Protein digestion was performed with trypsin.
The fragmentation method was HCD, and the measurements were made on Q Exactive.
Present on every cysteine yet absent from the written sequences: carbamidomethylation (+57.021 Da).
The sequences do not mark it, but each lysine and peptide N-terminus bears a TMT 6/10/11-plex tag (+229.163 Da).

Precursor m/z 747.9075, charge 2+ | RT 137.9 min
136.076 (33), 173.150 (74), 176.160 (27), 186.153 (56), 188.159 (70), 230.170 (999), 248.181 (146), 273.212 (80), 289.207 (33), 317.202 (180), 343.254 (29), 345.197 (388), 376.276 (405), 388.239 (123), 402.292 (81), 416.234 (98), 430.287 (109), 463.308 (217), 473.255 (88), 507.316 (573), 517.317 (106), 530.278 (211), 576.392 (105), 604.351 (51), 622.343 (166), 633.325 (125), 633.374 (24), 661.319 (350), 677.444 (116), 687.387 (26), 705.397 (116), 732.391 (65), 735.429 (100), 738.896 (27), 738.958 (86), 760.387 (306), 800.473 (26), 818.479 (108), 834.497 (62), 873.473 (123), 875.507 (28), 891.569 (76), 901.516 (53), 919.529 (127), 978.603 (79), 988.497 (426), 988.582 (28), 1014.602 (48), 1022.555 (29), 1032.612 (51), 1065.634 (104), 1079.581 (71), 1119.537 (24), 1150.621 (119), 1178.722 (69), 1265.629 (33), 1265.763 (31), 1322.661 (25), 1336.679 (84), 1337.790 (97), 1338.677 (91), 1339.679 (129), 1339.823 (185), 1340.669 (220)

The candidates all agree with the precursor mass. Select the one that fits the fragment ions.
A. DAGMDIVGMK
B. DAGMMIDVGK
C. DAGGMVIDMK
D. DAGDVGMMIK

C fits best.

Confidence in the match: 0.99
Interpreted peaks:
230.170: whole tag
317.202: a1
345.197: b1
376.276: y1
388.239: a2
416.234: b2
473.255: b3
507.316: y2
530.278: b4
622.343: y3
633.325: a5
661.319: b5
732.391: a6
735.429: y4
738.896: prec-H2O²⁺
760.387: b6
834.497: y5
873.473: b7
988.497: b8
1022.555: y7
1079.581: y8
1119.537: b9
1150.621: y9